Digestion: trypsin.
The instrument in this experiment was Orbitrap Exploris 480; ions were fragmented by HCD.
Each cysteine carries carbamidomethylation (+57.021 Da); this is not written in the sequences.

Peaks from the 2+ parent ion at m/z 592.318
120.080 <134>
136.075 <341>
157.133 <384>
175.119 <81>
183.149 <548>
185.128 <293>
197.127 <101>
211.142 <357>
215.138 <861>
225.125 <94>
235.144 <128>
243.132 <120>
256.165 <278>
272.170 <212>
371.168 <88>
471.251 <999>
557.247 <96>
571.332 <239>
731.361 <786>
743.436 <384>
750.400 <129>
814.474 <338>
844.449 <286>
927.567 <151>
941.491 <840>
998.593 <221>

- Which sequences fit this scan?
  EIPLCWLPR, probability 0.99

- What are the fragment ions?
  175.119	y1
272.170	y2
571.332	y4
731.361	y5
844.449	y6
941.491	y7
471.251	y7^2
243.132	b2
225.125	b2-H2O
215.138	a2
183.149	internal-IP-CO
211.142	internal-IP
557.247	internal-PLCW